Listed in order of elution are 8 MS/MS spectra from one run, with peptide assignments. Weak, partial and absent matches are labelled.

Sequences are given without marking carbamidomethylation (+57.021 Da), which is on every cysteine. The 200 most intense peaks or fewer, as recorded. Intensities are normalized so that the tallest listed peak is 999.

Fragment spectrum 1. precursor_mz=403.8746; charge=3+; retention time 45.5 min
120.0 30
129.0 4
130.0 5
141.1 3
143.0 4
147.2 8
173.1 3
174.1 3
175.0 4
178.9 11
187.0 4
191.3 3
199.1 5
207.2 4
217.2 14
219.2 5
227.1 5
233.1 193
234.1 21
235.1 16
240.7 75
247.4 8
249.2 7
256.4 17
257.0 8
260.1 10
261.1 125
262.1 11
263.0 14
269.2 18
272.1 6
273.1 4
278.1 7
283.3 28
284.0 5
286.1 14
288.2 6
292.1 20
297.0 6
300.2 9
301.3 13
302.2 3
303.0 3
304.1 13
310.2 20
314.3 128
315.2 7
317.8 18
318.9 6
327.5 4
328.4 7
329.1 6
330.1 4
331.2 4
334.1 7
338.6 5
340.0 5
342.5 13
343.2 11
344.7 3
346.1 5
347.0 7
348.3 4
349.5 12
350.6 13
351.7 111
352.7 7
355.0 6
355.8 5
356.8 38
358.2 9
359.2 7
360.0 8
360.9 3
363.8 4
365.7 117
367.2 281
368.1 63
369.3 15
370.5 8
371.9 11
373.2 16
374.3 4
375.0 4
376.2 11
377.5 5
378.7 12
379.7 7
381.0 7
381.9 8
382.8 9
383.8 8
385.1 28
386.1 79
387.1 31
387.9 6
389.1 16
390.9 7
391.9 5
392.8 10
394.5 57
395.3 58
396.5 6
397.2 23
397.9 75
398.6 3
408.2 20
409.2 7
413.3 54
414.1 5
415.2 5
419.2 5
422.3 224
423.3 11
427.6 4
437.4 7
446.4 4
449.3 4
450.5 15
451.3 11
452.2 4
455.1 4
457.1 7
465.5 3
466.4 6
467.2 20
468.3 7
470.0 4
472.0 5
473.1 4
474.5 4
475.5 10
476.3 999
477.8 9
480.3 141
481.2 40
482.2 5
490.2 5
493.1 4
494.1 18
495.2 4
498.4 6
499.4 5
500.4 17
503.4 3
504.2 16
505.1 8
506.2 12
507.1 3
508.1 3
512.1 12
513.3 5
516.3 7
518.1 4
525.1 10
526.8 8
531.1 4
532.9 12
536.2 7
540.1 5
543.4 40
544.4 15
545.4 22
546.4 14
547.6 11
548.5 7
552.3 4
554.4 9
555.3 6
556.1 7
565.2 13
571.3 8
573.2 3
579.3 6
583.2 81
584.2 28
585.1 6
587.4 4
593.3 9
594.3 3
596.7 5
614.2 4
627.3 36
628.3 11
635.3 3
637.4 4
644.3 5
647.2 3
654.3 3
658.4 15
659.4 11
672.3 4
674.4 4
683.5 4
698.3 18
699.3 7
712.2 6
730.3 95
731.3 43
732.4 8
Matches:
  CHLTAFLGYK | 0.98
Peak identities:
ion	m/z
y3	367.2
y4	480.3
y4++	240.7
y5	627.3
y5++	314.3
b5	583.2
b6	730.3
b6++	365.7
b7++	422.3
b5-H2O++	283.3
b7-H2O++	413.3
F immonium	120.0
y3 isotope	368.1
y4 isotope	481.2
b5 isotope	584.2
y5 isotope	628.3
b6 isotope	731.3

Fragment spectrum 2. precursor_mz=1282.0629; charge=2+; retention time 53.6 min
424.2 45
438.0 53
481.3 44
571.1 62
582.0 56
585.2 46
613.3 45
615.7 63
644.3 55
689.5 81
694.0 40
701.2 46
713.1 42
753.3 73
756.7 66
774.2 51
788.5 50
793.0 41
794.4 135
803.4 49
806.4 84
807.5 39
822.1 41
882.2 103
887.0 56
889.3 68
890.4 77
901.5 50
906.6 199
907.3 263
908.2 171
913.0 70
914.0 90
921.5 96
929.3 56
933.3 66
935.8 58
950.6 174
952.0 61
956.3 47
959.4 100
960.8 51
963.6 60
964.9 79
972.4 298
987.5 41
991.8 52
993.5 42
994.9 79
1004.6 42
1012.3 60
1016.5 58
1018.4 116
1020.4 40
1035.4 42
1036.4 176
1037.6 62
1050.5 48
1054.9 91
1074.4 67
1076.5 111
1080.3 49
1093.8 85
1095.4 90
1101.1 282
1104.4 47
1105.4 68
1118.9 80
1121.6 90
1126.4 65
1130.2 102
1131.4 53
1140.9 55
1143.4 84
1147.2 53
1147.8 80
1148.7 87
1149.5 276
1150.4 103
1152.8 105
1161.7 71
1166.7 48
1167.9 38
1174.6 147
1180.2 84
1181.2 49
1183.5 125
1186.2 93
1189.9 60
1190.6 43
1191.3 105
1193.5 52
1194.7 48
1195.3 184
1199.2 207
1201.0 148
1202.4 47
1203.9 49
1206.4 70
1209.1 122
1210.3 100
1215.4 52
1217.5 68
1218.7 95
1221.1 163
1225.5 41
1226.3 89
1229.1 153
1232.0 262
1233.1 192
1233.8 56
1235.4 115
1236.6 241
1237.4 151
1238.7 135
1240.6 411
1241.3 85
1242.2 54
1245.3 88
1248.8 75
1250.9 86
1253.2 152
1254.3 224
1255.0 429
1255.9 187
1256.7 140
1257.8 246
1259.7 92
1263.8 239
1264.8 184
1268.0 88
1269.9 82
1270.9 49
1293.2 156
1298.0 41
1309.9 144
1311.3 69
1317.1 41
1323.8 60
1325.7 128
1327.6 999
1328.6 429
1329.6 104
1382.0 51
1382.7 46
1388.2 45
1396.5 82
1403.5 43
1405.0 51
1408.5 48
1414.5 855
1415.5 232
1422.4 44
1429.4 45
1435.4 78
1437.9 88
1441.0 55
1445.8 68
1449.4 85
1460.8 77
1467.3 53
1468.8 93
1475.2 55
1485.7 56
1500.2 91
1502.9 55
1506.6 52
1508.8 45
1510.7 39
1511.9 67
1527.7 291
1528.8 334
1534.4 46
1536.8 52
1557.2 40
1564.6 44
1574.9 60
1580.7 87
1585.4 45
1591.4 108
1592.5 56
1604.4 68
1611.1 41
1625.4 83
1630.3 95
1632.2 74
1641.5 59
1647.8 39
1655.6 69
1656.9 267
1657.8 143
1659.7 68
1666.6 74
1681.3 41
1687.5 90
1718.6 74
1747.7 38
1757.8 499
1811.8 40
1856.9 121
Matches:
  EVYEGEVTELSPEESESSTGGYGK | 0.90
Peak identities:
ion	m/z
y4	424.2
y5	481.3
y10	972.4
y13	1327.6
y14	1414.5
y15	1527.7
y16	1656.9
y17	1757.8
y18	1856.9
b7	806.4
b8	907.3
b9	1036.4
b10	1149.5
b11	1236.6
y15-NH3	1510.7
b7-H2O	788.5
b8-H2O	889.3
b9-H2O	1018.4
a10	1121.6
b7 isotope	807.5
b8 isotope	908.2
b9 isotope	1037.6
b10 isotope	1150.4
y13 isotope	1328.6
y14 isotope	1415.5
y15 isotope	1528.8
y16 isotope	1657.8

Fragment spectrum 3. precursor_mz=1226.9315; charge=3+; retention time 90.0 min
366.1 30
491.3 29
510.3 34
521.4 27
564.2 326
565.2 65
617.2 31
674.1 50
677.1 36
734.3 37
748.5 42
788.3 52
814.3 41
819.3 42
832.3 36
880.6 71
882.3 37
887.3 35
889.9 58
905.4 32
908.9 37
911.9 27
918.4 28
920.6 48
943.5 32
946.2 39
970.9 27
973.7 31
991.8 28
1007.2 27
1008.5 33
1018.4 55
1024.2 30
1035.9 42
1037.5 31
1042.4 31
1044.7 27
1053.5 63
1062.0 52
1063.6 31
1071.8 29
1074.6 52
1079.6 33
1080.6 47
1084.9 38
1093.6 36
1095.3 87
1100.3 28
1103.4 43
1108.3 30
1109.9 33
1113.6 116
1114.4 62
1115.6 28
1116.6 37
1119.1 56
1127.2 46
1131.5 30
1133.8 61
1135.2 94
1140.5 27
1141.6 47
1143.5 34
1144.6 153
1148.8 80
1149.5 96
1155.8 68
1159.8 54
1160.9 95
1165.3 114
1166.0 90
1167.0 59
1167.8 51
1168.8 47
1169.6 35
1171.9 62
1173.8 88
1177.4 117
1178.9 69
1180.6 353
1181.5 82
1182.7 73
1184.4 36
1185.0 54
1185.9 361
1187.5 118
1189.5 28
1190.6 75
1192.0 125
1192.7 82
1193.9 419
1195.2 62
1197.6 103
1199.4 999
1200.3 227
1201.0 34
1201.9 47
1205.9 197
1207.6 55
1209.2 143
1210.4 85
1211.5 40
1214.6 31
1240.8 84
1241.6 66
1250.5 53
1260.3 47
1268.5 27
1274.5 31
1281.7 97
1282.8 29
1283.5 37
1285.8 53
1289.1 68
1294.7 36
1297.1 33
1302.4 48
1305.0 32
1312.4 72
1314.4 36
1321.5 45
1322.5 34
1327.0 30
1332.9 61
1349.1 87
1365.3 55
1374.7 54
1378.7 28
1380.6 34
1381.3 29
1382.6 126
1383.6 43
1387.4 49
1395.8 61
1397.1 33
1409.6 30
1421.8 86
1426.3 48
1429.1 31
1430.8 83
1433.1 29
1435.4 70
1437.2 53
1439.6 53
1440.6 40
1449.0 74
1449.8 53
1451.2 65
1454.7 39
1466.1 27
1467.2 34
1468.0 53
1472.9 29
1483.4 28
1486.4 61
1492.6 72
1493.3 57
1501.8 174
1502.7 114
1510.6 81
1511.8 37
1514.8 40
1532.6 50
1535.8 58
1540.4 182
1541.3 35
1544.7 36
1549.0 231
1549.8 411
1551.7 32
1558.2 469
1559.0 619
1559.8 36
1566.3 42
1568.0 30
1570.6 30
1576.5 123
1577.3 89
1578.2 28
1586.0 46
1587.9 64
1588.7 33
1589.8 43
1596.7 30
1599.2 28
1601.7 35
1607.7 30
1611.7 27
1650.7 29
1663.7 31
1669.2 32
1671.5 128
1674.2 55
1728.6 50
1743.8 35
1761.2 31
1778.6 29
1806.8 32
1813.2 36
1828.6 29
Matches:
  ELVWPELDQLLRDEDDTTGATTPYTAAIPEYR | 0.90
Peak identities:
ion	m/z
y4	564.2
y10	1180.6
y11	1281.7
y12	1382.6
y14	1510.6
y15	1611.7
y24++	1349.1
y28++	1576.5
b13	1607.7
b19++	1113.6
b20++	1149.5
b21++	1199.4
b25++	1430.8
b27++	1501.8
b28++	1558.2
b30++	1671.5
b25-H2O++	1421.8
y4 isotope	565.2
y10 isotope	1181.5
y11 isotope	1282.8
y12 isotope	1383.6
y14 isotope	1511.8

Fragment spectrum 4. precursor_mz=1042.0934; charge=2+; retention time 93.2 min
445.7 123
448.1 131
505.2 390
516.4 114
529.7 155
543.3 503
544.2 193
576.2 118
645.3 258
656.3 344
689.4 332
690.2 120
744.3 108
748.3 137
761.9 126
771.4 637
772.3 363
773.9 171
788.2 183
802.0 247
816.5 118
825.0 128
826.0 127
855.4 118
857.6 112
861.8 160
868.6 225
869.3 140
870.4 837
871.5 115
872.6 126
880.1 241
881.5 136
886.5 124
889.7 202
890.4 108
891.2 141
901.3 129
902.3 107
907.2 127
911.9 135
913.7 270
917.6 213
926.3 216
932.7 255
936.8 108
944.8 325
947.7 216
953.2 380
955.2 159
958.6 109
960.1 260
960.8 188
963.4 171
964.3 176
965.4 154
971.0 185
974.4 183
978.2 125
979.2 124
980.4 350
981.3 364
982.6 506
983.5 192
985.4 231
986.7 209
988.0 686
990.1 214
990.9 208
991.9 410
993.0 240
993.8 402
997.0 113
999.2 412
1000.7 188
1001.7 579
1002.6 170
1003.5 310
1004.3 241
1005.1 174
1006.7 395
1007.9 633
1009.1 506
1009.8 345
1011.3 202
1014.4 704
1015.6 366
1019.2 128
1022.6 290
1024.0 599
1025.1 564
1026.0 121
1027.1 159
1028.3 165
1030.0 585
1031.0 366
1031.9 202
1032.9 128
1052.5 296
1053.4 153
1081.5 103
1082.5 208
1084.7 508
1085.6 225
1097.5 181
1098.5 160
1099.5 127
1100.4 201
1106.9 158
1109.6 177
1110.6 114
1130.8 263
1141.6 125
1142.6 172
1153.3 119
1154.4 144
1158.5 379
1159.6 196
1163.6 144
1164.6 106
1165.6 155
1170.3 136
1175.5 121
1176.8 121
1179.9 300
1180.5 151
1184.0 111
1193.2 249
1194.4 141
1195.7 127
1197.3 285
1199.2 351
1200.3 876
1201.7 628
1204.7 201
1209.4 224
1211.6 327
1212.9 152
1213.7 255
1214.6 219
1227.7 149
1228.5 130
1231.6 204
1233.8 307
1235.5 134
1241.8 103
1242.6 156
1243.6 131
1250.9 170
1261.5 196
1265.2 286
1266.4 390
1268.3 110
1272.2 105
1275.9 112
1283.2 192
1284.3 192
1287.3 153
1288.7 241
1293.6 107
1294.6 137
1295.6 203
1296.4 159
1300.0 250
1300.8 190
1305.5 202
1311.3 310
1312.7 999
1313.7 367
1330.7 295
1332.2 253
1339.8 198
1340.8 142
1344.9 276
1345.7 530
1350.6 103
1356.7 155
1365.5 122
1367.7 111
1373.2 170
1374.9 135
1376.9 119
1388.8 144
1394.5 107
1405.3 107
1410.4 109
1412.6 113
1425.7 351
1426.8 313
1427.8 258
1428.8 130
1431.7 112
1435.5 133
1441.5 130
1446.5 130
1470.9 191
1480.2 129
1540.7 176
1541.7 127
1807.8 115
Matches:
  IFSPNVIDITLVDLPGITR | 0.99
Peak identities:
ion	m/z
y5	543.3
y6	656.3
y8	870.4
y9	983.5
y10	1084.7
y12	1312.7
y13	1425.7
b8	886.5
b11	1213.7
b14	1540.7
b10-H2O	1082.5
y7 or b7	771.4
y5 isotope	544.2
y8 isotope	871.5
y10 isotope	1085.6
b11 isotope	1214.6
y12 isotope	1313.7
y13 isotope	1426.8
b14 isotope	1541.7

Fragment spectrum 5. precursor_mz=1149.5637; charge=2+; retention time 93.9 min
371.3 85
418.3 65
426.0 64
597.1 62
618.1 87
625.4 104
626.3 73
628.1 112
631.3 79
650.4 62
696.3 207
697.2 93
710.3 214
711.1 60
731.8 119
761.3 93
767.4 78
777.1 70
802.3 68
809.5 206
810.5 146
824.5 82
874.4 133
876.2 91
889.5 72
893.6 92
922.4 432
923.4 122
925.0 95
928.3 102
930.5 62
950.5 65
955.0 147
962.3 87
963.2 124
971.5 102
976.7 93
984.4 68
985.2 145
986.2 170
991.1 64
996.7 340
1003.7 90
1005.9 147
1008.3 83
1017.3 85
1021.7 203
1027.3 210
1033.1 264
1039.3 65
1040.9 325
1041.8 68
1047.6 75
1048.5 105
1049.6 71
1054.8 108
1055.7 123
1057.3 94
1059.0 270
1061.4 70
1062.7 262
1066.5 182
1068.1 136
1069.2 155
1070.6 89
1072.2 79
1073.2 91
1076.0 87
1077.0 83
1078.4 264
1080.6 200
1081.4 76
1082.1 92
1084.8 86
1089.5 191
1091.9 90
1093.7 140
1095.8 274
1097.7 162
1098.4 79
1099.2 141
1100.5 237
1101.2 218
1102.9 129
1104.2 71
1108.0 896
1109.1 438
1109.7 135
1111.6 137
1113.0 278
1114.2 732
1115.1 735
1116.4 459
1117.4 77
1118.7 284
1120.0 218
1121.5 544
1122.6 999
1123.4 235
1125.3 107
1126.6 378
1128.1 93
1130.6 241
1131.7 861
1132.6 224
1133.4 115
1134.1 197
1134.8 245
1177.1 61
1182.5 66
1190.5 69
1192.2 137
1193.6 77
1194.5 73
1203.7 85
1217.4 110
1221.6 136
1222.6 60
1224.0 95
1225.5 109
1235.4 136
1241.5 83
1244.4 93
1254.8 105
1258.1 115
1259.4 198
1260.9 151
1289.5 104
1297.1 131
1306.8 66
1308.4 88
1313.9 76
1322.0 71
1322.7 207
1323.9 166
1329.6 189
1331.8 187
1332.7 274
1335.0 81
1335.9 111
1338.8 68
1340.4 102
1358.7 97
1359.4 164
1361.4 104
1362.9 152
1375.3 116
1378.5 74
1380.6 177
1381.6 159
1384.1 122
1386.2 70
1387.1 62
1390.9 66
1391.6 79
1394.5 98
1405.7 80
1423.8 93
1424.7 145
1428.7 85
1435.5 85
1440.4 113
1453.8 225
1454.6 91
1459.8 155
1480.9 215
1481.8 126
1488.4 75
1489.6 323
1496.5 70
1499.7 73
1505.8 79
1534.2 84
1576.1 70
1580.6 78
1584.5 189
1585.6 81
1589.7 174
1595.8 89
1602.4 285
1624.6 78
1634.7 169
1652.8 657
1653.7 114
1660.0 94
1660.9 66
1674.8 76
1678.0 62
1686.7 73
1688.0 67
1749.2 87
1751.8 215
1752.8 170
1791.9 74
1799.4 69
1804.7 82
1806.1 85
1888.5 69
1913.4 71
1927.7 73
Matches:
  SQDSEVGDGTTTVVLLAAEFMK | 0.90
Peak identities:
ion	m/z
y5	625.4
y6	696.3
y7	809.5
y8	922.4
y9	1021.7
y11	1221.6
y12	1322.7
y13	1423.8
y14	1480.9
y15	1595.8
y16	1652.8
y17	1751.8
y19++	984.4
b15	1489.6
y13-H2O	1405.7
b6-H2O	628.1
b13-H2O	1259.4
b14-NH3	1359.4
y6 isotope	697.2
y8 isotope	923.4
y11 isotope	1222.6
y14 isotope	1481.8
y16 isotope	1653.7
y17 isotope	1752.8

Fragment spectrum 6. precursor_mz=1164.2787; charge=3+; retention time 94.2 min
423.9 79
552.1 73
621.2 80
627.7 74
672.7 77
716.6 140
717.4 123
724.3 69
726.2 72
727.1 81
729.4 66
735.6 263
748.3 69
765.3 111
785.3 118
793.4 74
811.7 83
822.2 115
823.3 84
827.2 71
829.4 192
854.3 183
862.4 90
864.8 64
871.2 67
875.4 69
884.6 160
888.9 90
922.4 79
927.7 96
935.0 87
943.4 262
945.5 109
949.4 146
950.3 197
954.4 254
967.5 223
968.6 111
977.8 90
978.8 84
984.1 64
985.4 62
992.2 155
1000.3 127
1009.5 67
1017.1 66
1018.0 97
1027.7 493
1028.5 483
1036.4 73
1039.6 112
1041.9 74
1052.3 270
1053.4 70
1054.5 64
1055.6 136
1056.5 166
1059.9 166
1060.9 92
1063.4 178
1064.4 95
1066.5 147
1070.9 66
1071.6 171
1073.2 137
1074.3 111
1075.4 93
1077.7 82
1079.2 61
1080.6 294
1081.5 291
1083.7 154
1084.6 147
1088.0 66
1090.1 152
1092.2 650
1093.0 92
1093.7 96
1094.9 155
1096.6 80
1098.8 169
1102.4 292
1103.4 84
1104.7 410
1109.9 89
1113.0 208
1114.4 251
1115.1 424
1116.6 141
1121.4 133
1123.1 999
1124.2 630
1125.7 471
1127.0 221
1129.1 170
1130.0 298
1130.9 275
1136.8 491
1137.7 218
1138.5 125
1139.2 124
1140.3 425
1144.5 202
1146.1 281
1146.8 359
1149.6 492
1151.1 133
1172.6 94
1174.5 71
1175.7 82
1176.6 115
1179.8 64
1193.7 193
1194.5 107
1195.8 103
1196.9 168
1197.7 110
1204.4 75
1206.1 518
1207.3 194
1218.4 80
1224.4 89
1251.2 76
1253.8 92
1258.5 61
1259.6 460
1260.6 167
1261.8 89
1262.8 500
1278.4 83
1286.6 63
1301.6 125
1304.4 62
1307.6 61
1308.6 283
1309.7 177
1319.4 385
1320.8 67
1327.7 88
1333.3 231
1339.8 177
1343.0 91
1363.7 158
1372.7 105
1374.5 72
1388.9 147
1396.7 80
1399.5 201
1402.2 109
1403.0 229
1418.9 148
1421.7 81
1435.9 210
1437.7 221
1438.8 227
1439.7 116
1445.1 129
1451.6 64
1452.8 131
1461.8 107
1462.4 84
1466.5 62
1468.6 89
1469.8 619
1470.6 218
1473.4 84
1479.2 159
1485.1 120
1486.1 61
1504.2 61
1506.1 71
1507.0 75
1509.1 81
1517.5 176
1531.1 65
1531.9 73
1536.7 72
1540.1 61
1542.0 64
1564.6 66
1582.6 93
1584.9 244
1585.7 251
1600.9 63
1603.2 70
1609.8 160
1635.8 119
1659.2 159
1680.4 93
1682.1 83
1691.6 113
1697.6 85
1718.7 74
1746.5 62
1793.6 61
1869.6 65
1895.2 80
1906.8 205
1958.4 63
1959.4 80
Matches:
  TLANEPEVLLLDEPTSALDPISTQNIEEAIVR | 0.90
Peak identities:
ion	m/z
y7	829.4
y8	943.4
y9	1071.6
y10	1172.6
y11	1259.6
y12	1372.7
y13	1469.8
y14	1584.9
y19++	1027.7
y20++	1092.2
y21++	1149.6
y22++	1206.1
y23++	1262.8
y24++	1319.4
y29++	1603.2
b8	854.3
b9	967.5
b10	1080.6
b11	1193.7
b12	1308.6
b13	1437.7
b15	1635.8
b21++	1116.6
b28++	1517.5
b9-H2O	949.4
b11-NH3	1176.6
b27++ or y13-NH3	1452.8
b9 isotope	968.6
y11 isotope	1260.6
b12 isotope	1309.7
b13 isotope	1438.8
y14 isotope	1585.7

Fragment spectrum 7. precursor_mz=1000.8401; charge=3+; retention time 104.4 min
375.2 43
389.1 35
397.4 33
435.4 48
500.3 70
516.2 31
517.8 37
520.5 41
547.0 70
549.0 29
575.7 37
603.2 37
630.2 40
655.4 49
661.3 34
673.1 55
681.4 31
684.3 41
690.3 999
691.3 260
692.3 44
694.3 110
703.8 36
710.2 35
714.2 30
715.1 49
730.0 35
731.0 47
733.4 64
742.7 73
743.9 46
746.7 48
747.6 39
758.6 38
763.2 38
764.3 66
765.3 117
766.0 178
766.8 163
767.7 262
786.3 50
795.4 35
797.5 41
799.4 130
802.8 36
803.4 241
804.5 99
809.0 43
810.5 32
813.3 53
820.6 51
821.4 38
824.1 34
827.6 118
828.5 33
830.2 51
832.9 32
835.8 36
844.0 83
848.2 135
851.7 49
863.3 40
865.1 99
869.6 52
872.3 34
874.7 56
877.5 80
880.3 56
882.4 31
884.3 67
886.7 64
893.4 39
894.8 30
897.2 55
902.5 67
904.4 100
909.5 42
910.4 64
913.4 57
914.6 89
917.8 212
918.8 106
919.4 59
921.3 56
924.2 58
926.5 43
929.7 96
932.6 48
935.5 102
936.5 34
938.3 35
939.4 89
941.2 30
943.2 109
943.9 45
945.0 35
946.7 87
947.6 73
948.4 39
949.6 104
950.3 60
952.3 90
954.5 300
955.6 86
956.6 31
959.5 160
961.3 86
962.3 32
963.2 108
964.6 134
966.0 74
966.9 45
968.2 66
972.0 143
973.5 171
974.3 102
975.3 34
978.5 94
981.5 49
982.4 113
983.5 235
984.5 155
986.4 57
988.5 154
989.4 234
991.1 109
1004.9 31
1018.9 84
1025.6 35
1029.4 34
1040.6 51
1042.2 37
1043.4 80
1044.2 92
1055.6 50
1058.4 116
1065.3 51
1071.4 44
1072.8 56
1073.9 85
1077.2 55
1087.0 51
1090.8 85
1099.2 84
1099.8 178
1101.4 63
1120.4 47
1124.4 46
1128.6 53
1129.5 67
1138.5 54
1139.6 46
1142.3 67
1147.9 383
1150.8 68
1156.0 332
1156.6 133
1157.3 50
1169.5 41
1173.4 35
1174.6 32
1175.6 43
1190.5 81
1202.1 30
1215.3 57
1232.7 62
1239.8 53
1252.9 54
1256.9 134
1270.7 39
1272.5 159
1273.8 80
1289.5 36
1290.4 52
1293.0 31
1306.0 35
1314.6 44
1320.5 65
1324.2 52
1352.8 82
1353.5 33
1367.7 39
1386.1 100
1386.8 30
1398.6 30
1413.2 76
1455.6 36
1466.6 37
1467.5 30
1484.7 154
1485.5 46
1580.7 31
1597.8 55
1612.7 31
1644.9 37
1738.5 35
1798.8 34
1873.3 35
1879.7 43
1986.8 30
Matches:
  TLCEDNDPIDVLVLM[Oxidation]QEPVLPGTFLR | 0.99
Peak identities:
ion	m/z
y6	690.3
y7	803.4
y8	902.5
y10	1128.6
y15++	865.1
y16++	914.6
y17++	972.0
b3	375.2
b7	848.2
b9	1058.4
b10	1173.4
b11	1272.5
b13	1484.7
b19++	1099.8
b20++	1156.0
y9-H2O	981.5
y17-H2O++	963.2
b7-H2O	830.2
b14++ or y14-H2O++	799.4
y6 isotope	691.3
y7 isotope	804.5

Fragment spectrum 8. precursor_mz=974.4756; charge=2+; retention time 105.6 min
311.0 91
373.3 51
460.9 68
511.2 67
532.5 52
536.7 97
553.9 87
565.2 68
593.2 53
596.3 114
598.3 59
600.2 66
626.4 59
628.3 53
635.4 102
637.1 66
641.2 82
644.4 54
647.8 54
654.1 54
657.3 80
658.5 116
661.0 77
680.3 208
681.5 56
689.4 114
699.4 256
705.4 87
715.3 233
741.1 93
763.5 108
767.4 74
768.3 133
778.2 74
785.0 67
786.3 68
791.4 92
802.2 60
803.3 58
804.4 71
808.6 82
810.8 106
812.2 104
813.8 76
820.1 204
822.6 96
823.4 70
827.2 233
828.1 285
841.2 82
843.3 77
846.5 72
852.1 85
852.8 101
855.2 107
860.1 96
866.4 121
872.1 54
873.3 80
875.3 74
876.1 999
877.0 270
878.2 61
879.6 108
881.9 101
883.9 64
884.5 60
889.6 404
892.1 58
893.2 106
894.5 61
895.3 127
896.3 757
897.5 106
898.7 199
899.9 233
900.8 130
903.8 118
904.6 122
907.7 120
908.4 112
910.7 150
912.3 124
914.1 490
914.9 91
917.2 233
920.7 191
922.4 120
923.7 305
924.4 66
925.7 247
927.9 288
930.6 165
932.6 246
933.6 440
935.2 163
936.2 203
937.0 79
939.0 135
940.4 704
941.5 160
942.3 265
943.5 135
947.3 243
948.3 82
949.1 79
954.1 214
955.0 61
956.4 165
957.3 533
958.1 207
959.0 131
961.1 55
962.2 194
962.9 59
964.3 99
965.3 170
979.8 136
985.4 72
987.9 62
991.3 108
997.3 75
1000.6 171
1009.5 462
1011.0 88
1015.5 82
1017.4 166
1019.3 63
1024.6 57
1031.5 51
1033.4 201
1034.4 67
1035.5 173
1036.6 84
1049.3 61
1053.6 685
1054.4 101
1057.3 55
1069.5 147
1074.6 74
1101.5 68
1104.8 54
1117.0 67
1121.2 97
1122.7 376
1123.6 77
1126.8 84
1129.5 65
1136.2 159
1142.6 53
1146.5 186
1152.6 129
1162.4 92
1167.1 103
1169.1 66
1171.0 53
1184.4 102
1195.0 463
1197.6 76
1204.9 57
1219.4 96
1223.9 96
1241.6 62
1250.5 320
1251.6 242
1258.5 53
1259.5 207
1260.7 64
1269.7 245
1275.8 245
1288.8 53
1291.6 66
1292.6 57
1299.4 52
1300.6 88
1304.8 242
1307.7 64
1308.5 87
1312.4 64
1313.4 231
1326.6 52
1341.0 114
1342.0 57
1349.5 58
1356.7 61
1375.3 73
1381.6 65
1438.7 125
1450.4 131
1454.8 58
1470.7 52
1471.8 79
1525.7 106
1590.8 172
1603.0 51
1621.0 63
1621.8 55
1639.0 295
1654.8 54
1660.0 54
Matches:
  DVM[Oxidation]DLVLLTQYFDTMK | 0.75
  DVMDLVLLTQYFDTM[Oxidation]K | 0.15
Peak identities for the first candidate:
ion	m/z
y5	641.2
y6	804.4
y7	932.6
y8	1033.4
y9	1146.5
y10	1259.5
y12	1471.8
y15++	917.2
b6	689.4
b11	1307.7
y6-H2O	786.3
y9-NH3	1129.5
y10-H2O	1241.6
prec-H2O++	965.3
y8 isotope	1034.4
y10 isotope	1260.7

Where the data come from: Digestion: trypsin. MS2 fragmentation method: CID. Expect fragment mass errors of up to 0.5 m/z.